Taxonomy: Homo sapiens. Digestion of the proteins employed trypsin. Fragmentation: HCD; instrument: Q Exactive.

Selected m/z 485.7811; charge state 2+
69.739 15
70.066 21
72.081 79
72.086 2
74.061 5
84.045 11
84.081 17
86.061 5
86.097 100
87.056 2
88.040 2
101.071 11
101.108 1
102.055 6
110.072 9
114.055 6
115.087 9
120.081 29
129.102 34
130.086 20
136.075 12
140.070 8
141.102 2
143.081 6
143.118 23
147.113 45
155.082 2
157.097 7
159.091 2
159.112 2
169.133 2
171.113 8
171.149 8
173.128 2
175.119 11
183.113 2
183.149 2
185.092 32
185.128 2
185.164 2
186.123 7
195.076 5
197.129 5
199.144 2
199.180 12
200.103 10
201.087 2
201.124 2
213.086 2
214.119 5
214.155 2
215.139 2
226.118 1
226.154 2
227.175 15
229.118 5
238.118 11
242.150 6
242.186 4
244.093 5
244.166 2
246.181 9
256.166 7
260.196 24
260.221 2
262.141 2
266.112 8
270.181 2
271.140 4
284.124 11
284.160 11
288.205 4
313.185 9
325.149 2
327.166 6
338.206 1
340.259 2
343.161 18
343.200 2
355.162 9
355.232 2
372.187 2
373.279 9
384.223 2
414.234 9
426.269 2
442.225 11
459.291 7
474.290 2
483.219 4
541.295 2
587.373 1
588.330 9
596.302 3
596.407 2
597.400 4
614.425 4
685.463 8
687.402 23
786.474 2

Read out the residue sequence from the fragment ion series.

In neutral form, the 2+ precursor at m/z 485.7811 has a mass of 969.548 Da.

In the y series, reading runs from the C-terminus and begins at water plus a proton (19.018):
y1 147.113: +128.095 = K
y2 246.181: +99.068 = V
y4 459.291: +213.110 = a gap, perhaps G + R, or N + V
y5 588.330: +129.039 = E
y6 687.402: +99.072 = V
y7 786.474: +99.072 = V
Interval from the last y ion to the full peptide (MH+): 184.08 = a gap, perhaps P + S

Reading from the N-terminal end, the b series starts at a proton (1.007):
b1 114.055: +113.048 = A with the terminal +42.01
b2 185.092: +71.037 = A
b3 284.160: +99.068 = V

Sequence with mass gaps: (ac)-AAVVE[213.110 Da]VK.

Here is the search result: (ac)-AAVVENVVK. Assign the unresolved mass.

213.110 = NV (calculated 213.111)
The whole peptide comes to 969.549 Da, against 969.548 measured.

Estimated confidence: confident
Peak labels:
immonium V 72.081
immonium E-H2O 84.045
immonium K-NH3 84.081
a1+ 86.061
immonium N 87.056
immonium K 101.108
immonium E 102.055
b1+ 114.055
y1-H2O+ 129.102
y1-NH3+ 130.086
y1+ 147.113
a2+ 157.097
b2+ 185.092
y2+ 246.181
a3+ 256.166
int(AVV) 270.181
b3+ 284.160
int(NVV) 313.185
int(VEN-H2O) 325.149
int(VEN) 343.161
int(VVEN) 442.225
y4+ 459.291
y5+ 588.330
y6+ 687.402
y7+ 786.474